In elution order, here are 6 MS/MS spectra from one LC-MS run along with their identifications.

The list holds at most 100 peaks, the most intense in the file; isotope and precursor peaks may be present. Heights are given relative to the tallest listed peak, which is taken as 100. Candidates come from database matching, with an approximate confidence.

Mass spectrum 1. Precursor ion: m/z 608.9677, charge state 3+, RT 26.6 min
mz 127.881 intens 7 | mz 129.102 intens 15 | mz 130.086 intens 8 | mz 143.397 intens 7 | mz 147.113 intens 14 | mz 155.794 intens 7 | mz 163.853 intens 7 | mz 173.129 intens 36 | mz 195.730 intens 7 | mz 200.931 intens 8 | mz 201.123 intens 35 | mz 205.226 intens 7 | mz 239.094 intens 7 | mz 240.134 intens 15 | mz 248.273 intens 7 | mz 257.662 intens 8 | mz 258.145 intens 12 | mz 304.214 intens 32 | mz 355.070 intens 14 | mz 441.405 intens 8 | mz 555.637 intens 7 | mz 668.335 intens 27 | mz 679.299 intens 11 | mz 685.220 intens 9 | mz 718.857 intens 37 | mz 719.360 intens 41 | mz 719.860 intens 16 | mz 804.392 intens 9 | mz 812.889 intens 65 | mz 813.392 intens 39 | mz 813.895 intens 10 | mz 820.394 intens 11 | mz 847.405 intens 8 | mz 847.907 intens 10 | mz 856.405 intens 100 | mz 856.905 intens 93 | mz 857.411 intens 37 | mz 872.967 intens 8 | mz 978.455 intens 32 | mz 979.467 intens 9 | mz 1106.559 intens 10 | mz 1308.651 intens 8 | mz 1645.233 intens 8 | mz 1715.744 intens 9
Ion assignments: 129.102 [y1-H2O]; 130.086 [y1-NH3]; 147.113 [y1]; 173.129 [a2]; 201.123 [b2]; 240.134 [b3-H2O]; 258.145 [b3]; 668.335 [y12++]; 718.857 [y13++]; 719.360 [y13++ isotope]; 719.860 [y13++ 2nd isotope]; 812.889 [y15++]; 813.392 [y15++ isotope]; 813.895 [y15++ 2nd isotope]; 847.405 [y16-H2O++]; 847.907 [y16-H2O++ isotope]; 856.405 [y16++]; 856.905 [y16++ isotope]; 857.411 [y16++ 2nd isotope]; 978.455 [y8]; 979.467 [y8 isotope]; 1106.559 [y9]
Top candidate: LSGMTGTAKTEETELEK - almost certain
Mass error: -0.5 ppm; Precursor neutral mass: 1823.881 Da

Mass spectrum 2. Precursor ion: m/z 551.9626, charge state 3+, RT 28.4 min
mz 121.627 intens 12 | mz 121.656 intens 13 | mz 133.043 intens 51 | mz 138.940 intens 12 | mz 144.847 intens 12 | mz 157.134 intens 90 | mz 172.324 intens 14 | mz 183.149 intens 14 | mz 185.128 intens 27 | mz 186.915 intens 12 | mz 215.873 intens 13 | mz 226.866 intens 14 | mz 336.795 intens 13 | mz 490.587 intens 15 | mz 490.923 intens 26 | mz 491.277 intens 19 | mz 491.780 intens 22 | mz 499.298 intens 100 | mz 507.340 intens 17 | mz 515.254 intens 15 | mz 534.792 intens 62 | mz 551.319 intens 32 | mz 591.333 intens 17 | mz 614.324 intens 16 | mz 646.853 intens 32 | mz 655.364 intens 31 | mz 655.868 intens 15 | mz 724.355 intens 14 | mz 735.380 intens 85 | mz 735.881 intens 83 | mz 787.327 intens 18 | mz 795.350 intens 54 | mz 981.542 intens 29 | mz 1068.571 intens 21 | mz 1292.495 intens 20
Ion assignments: 133.043 [imm(C(cam))]; 157.134 [a2]; 185.128 [b2]; 490.587 [y12+++]; 490.923 [y12+++ isotope]; 491.277 [y8++]; 491.780 [y8++ isotope]; 534.792 [y9++]; 591.333 [y10++]; 646.853 [y11-NH3++]; 655.364 [y11++]; 655.868 [y11++ isotope]; 735.380 [y12++]; 735.881 [y12++ isotope]; 981.542 [y8]; 1068.571 [y9]
Top candidate: ALC[Carbamidomethyl]QLSPENRQPLK - highly likely
Mass error: -0.5 ppm; Precursor neutral mass: 1652.866 Da

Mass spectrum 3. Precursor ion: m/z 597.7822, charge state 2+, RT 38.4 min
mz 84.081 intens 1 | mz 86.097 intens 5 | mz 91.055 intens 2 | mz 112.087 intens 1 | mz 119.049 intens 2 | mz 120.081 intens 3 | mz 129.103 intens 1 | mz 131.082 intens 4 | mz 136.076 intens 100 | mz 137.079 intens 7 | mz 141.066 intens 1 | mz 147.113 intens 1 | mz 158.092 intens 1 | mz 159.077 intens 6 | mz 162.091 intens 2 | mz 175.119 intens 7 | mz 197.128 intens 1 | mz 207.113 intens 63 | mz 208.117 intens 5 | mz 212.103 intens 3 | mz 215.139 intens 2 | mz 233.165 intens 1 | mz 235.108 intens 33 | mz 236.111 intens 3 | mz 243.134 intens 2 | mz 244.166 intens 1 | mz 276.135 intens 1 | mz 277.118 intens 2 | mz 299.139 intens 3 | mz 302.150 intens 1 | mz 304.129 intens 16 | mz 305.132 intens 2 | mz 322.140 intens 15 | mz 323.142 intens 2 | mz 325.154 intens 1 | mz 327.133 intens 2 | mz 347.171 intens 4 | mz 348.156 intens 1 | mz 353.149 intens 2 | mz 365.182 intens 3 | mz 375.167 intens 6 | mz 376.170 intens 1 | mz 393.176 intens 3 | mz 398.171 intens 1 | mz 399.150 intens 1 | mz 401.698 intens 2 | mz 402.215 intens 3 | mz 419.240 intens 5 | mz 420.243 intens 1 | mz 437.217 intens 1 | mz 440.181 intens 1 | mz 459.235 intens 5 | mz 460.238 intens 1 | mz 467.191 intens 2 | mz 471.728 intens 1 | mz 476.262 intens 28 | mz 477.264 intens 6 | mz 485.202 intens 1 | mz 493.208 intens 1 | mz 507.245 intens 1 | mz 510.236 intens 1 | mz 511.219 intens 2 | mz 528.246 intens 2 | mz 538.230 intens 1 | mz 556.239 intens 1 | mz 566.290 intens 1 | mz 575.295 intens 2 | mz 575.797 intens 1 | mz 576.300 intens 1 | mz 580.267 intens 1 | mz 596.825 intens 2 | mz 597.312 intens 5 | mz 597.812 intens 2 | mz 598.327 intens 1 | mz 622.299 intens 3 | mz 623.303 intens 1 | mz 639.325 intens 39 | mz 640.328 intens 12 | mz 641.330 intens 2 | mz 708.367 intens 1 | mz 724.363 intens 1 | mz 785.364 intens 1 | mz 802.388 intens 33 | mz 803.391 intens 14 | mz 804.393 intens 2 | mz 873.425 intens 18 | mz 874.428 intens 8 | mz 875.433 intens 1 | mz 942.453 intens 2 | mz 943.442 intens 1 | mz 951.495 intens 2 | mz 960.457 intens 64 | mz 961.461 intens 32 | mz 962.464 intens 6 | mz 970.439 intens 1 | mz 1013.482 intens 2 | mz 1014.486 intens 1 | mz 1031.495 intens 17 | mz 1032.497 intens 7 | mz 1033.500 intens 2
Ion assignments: 112.087 [imm(R-NH3)]; 120.081 [imm(F)]; 131.082 [int(AS-CO)]; 136.076 [imm(Y)]; 137.079 [imm(Y) isotope]; 141.066 [int(AS-H2O)]; 158.092 [y1-NH3]; 159.077 [int(AS)]; 175.119 [y1]; 207.113 [a2]; 208.117 [a2 isotope]; 235.108 [b2]; 236.111 [b2 isotope]; 299.139 [int(YY-CO)]; 302.150 [int(GPF)]; 304.129 [b3-H2O]; 305.132 [b3-H2O isotope]; 322.140 [b3]; 323.142 [b3 isotope]; 327.133 [int(YY)]; 365.182 [a4]; 375.167 [b4-H2O]; 376.170 [b4-H2O isotope]; 393.176 [b4]; 398.171 [int(AYY)]; 401.698 [y6++]; 402.215 [y3-NH3]; 419.240 [y3]; 420.243 [y3 isotope]; 437.217 [y7++]; 459.235 [y4-NH3]; 460.238 [y4-NH3 isotope]; 471.728 [y8-H2O++]; 476.262 [y4]; 477.264 [y4 isotope]; 485.202 [int(SAYY)]; 507.245 [y9-H2O++]; 528.246 [a5]; 538.230 [b5-H2O]; 556.239 [b5]; 622.299 [y5-NH3]; 623.303 [y5-NH3 isotope]; 639.325 [y5]; 640.328 [y5 isotope]; 641.330 [y5 2nd isotope]; 785.364 [y6-NH3]; 802.388 [y6]; 803.391 [y6 isotope]; 804.393 [y6 2nd isotope]; 873.425 [y7]; 874.428 [y7 isotope]; 875.433 [y7 2nd isotope]; 942.453 [y8-H2O]; 960.457 [y8]; 961.461 [y8 isotope]; 962.464 [y8 2nd isotope]; 1013.482 [y9-H2O]; 1014.486 [y9-H2O isotope]; 1031.495 [y9]; 1032.497 [y9 isotope]; 1033.500 [y9 2nd isotope]
Top candidate: YASAYYGPFR - almost certain
Mass error: -0.6 ppm; Precursor neutral mass: 1193.550 Da

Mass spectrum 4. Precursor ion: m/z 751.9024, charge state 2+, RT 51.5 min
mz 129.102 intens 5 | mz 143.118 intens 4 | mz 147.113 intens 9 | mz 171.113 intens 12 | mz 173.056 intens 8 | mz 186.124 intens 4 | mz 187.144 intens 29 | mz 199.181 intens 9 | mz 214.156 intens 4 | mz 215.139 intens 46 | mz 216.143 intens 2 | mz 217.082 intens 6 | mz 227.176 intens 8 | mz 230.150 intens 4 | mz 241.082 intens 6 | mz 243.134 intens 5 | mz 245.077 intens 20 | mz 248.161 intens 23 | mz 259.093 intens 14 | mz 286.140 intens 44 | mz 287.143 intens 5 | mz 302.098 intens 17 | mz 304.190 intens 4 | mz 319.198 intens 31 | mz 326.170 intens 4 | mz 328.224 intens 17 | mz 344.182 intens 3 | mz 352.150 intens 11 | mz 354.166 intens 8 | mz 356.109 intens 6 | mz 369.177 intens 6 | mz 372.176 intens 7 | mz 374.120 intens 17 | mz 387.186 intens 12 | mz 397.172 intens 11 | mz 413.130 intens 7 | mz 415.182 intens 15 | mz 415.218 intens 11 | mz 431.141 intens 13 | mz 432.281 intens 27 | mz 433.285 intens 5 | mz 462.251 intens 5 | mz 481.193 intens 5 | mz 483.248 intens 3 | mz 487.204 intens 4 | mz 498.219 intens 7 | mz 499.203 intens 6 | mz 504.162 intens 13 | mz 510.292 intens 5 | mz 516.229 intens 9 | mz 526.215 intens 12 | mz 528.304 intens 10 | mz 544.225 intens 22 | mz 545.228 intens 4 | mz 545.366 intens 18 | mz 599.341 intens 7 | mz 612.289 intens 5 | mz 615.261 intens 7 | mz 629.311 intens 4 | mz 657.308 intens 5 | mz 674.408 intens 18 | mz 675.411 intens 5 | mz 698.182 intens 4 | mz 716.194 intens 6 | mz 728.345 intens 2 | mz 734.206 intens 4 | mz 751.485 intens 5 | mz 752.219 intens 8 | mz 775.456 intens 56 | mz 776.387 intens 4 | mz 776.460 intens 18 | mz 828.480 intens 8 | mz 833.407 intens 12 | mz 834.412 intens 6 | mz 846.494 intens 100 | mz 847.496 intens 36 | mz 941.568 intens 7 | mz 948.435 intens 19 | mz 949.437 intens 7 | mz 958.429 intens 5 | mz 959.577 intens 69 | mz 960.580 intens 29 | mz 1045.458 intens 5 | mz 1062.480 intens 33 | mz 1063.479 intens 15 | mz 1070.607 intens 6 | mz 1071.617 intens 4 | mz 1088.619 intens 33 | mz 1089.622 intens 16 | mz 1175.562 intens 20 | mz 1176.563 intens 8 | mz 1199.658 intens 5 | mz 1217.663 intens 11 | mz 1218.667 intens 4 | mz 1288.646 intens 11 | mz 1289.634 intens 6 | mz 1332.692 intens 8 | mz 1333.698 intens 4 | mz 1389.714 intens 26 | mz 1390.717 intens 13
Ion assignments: 129.102 [y1-H2O]; 143.118 [a2]; 147.113 [y1]; 171.113 [b2]; 173.056 [int(GD)]; 199.181 [int(IL-CO)]; 215.139 [int(EL-CO)]; 216.143 [int(EL-CO) isotope]; 217.082 [int(DE-CO)]; 227.176 [int(IL)]; 230.150 [y2-H2O]; 241.082 [int(EE-H2O)]; 243.134 [int(EL)]; 245.077 [int(DE)]; 248.161 [y2]; 259.093 [int(EE)]; 286.140 [b3]; 287.143 [b3 isotope]; 302.098 [int(GDE)]; 319.198 [y3]; 326.170 [int(TEI-H2O)]; 344.182 [int(TEI)]; 354.166 [int(EEL-H2O)]; 356.109 [int(DEE-H2O)]; 372.176 [int(EEL)]; 374.120 [int(DEE)]; 387.186 [a4]; 397.172 [b4-H2O]; 415.182 [b4]; 415.218 [int(ELAT)]; 431.141 [int(GDEE)]; 432.281 [y4]; 433.285 [y4 isotope]; 487.204 [int(DEEL)]; 516.229 [a5]; 526.215 [b5-H2O]; 544.225 [b5]; 545.228 [b5 isotope]; 545.366 [y5]; 629.311 [a6]; 657.308 [b6]; 674.408 [y6]; 675.411 [y6 isotope]; 728.345 [b7]; 775.456 [y7]; 776.460 [y7 isotope]; 828.480 [y8-H2O]; 846.494 [y8]; 847.496 [y8 isotope]; 941.568 [y9-H2O]; 958.429 [b9]; 959.577 [y9]; 960.580 [y9 isotope]; 1070.607 [y10-H2O]; 1071.617 [y10-H2O isotope]; 1088.619 [y10]; 1089.622 [y10 isotope]; 1199.658 [y11-H2O]; 1217.663 [y11]; 1218.667 [y11 isotope]; 1332.692 [y12]; 1333.698 [y12 isotope]; 1389.714 [y13]; 1390.717 [y13 isotope]
Top candidate: LGDEELATEILATK - almost certain
Mass error: +1.8 ppm; Precursor neutral mass: 1501.790 Da

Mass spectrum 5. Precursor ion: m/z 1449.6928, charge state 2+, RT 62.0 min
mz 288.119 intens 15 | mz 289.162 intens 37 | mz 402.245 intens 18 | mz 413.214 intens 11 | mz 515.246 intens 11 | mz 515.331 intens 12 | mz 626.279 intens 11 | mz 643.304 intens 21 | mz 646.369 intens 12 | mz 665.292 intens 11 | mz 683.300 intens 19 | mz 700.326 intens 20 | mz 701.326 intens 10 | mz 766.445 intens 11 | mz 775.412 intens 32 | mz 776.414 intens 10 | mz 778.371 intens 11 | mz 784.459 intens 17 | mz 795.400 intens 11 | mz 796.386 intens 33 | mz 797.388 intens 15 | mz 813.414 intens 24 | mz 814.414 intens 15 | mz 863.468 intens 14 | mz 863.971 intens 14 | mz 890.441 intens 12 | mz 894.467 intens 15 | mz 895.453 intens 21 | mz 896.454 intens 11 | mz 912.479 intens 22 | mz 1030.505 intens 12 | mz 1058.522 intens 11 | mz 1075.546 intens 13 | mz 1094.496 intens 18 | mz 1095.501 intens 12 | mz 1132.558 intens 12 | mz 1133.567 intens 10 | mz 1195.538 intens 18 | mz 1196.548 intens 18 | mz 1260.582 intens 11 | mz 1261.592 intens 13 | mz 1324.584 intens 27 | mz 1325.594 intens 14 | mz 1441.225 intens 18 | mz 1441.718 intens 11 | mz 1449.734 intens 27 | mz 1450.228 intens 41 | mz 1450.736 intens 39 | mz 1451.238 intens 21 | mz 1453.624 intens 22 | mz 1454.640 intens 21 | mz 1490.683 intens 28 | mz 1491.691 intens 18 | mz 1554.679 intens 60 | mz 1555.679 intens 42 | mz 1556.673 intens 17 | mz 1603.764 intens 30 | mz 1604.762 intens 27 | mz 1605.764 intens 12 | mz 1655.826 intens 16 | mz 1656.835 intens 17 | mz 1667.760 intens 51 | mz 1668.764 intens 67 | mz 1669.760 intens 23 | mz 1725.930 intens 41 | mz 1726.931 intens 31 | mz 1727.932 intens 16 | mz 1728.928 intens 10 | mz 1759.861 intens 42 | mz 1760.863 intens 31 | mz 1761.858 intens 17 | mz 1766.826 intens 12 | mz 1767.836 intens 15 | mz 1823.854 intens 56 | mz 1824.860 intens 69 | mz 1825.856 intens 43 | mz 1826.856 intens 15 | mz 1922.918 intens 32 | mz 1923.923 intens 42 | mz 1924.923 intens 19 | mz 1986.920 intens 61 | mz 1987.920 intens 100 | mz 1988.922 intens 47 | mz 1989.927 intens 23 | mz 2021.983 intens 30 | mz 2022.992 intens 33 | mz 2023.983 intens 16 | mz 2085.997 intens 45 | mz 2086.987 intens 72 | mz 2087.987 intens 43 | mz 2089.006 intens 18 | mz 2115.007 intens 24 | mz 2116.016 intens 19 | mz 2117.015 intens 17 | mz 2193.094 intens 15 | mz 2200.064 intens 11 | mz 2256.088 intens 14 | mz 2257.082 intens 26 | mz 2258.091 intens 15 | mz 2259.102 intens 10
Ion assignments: 288.119 [b3]; 289.162 [y2]; 402.245 [y3]; 413.214 [int(LNQG)]; 515.246 [b5]; 515.331 [y4]; 626.279 [b6-NH3]; 643.304 [b6]; 646.369 [y5]; 683.300 [b7-NH3]; 700.326 [b7]; 701.326 [b7 isotope]; 775.412 [y6]; 776.414 [y6 isotope]; 795.400 [b8-H2O]; 796.386 [b8-NH3]; 797.388 [b8-NH3 isotope]; 813.414 [b8]; 814.414 [b8 isotope]; 890.441 [y7]; 894.467 [b9-H2O]; 895.453 [b9-NH3]; 896.454 [b9-NH3 isotope]; 912.479 [b9]; 1030.505 [y9-CH4SO]; 1058.522 [b10-NH3]; 1075.546 [b10]; 1094.496 [y9]; 1095.501 [y9 isotope]; 1132.558 [b11]; 1133.567 [b11 isotope]; 1195.538 [y10]; 1196.548 [y10 isotope]; 1260.582 [y11-CH4SO]; 1261.592 [y11-CH4SO isotope]; 1324.584 [y11]; 1325.594 [y11 isotope]; 1453.624 [y12]; 1454.640 [y12 isotope]; 1490.683 [y13-CH4SO]; 1491.691 [y13-CH4SO isotope]; 1554.679 [y13]; 1555.679 [y13 isotope]; 1556.673 [y13 2nd isotope]; 1603.764 [y14-CH4SO]; 1604.762 [y14-CH4SO isotope]; 1605.764 [y14-CH4SO 2nd isotope]; 1667.760 [y14]; 1668.764 [y14 isotope]; 1669.760 [y14 2nd isotope]; 1759.861 [y16-CH4SO]; 1760.863 [y16-CH4SO isotope]; 1761.858 [y16-CH4SO 2nd isotope]; 1766.826 [y15]; 1767.836 [y15 isotope]; 1823.854 [y16]; 1824.860 [y16 isotope]; 1825.856 [y16 2nd isotope]; 1826.856 [y16 3rd isotope]; 1922.918 [y17-CH4SO]; 1923.923 [y17-CH4SO isotope]; 1924.923 [y17-CH4SO 2nd isotope]; 1986.920 [y17]; 1987.920 [y17 isotope]; 1988.922 [y17 2nd isotope]; 1989.927 [y17 3rd isotope]; 2021.983 [y18-CH4SO]; 2022.992 [y18-CH4SO isotope]; 2023.983 [y18-CH4SO 2nd isotope]; 2085.997 [y18]; 2086.987 [y18 isotope]; 2087.987 [y18 2nd isotope]; 2089.006 [y18 3rd isotope]; 2256.088 [y20]; 2257.082 [y20 isotope]; 2258.091 [y20 2nd isotope]; 2259.102 [y20 3rd isotope]
Top candidate: ATDLNQGIVYGVLTEETGM[Oxidation]DEMLINR - almost certain
Mass error: -2.6 ppm; Precursor neutral mass: 2897.371 Da

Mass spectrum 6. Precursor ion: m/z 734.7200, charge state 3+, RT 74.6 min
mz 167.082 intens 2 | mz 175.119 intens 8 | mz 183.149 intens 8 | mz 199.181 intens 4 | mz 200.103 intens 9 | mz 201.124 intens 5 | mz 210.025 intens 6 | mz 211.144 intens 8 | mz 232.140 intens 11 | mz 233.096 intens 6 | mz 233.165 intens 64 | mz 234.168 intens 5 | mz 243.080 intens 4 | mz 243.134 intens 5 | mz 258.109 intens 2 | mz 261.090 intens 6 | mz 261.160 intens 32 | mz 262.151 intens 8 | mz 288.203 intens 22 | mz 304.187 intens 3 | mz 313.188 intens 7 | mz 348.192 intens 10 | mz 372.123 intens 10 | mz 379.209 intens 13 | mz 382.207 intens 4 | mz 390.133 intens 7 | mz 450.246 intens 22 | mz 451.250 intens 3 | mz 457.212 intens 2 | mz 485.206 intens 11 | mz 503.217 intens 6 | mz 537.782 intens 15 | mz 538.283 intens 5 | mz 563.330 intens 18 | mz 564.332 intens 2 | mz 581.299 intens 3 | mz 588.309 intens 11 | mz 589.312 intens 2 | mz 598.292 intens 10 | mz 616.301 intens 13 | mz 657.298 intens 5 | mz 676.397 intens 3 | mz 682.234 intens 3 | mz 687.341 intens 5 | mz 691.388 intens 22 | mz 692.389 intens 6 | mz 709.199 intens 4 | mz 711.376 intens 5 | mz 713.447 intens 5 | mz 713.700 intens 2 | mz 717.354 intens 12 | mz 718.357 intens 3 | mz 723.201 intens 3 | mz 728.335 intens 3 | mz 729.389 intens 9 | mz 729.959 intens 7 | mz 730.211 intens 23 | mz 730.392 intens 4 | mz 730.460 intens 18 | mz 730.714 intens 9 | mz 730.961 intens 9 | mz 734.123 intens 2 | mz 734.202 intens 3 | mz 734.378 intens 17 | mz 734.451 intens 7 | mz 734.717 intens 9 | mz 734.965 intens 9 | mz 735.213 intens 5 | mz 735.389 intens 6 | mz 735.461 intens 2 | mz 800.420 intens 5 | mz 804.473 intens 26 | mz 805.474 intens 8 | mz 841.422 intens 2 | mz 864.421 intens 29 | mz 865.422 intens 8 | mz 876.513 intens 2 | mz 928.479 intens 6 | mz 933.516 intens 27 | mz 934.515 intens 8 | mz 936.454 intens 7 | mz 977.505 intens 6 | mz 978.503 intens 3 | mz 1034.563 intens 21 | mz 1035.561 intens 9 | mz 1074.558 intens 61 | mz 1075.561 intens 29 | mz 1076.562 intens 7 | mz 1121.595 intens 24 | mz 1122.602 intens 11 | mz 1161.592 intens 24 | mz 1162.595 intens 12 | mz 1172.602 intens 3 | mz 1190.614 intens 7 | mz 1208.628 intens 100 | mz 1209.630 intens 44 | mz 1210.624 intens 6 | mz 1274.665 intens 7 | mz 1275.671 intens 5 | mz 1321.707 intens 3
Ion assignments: 175.119 [y1]; 183.149 [int(PL-CO)]; 200.103 [int(AQ)]; 201.124 [int(IS)]; 211.144 [int(PL)]; 233.096 [a2]; 243.080 [b2-H2O]; 243.134 [int(EL)]; 261.090 [b2]; 288.203 [y2]; 313.188 [int(IAQ)]; 372.123 [b3-H2O]; 390.133 [b3]; 485.206 [b4-H2O]; 503.217 [b4]; 537.782 [y9++]; 538.283 [y9++ isotope]; 581.299 [y10++]; 588.309 [y5]; 589.312 [y5 isotope]; 598.292 [b5-H2O]; 616.301 [b5]; 711.376 [b6-H2O]; 717.354 [y6]; 718.357 [y6 isotope]; 729.389 [b6]; 730.392 [b6 isotope]; 734.717 [precursor+++]; 800.420 [b7]; 864.421 [y7]; 865.422 [y7 isotope]; 928.479 [b8]; 977.505 [y8]; 978.503 [y8 isotope]; 1074.558 [y9]; 1075.561 [y9 isotope]; 1076.562 [y9 2nd isotope]; 1161.592 [y10]; 1162.595 [y10 isotope]; 1208.628 [b11-NH3]; 1209.630 [b11-NH3 isotope]; 1210.624 [b11-NH3 2nd isotope]; 1274.665 [y11]; 1275.671 [y11 isotope]; 1321.707 [b12-NH3]
Top candidate: EMELLIAQISPLFENADLR - almost certain
Mass error: -0.9 ppm; Precursor neutral mass: 2201.138 Da
Further peaks fit a co-eluting peptide: FLSSTELQIAFGR, charge 2, m/z 734.89; its peaks: 232.140 [y2]; 261.160 [b2]; 348.192 [b3]; 379.209 [y3]; 450.246 [y4]; 563.330 [y5]; 691.388 [y6]; 804.473 [y7]; 933.516 [y8]; 1034.563 [y9]; 1121.595 [y10]

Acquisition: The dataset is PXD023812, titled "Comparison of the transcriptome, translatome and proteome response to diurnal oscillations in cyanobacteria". In terms of species, the sample is from Synechocystis sp. PCC 6803 substr. GT-I. Sample details: strain: PCC 6803 substrain GT-I; material: cells; medium: BG-11; setting: turbidostat photobioreactor, artificial day-night light regime, 7% CO2. Proteolytic enzyme: trypsin. Spectra from Q Exactive HF, fragmentation method HCD.